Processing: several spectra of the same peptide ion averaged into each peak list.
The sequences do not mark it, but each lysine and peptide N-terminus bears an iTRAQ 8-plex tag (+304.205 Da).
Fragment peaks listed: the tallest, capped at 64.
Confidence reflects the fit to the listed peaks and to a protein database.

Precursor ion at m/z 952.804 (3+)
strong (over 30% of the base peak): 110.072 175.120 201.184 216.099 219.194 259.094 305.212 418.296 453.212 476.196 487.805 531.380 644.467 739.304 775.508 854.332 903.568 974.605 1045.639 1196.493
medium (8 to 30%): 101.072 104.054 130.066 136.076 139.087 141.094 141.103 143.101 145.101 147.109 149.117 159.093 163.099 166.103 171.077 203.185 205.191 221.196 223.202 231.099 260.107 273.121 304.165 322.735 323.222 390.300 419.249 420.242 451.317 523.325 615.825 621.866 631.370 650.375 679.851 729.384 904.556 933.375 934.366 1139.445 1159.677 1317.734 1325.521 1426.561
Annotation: 175.120 is y1 +R | 453.212 is y3 +YD | 739.304 is y6 +GND | 854.332 is y7 +N[Deamidated] | 476.196 is y8^2+ +P | 1139.445 is y10 +ST | 1196.493 is y11 +G | 1325.521 is y12 +E | 1426.561 is y13 +T | 418.296 is b1 +I | 531.380 is b2 +I | 644.467 is b3 +L | 775.508 is b4 +M | 903.568 is b5 +Q | 974.605 is b6 +A | 1045.639 is b7 +A | 1159.677 is b8 +N | 1317.734 is b10 +TG | 273.121 is y2-NH3 | 933.375 is y8-H2O | 934.366 is y8-NH3 | 390.300 is a1 | 216.099 is NT internal | 231.099 is TE internal | 260.107 is MQ internal | 101.072 is Q immonium | 104.054 is M immonium | 136.076 is Y immonium | 305.212 is intact tag
Candidate peptides:
1. IILMQAANTGLTEGSTPN[Deamidated]GNDYDR, 0.98
Chemical formula: C113[13C]7H194N33[15N]O44S
Calculated monoisotopic mass: 2855.3914 Da
Intensity explained: 60%
Backbone bonds with an ion: 18 of 23
Protein match: Quinone-dependent D-lactate dehydrogenase (dld, P06149)
Position in protein: 71-94
Order not fixed by the main ion series: T9-G10, S15-T16, G19-D21, Y22-D23

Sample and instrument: This sample is of Escherichia coli origin. The peptide ions were fragmented by HCD.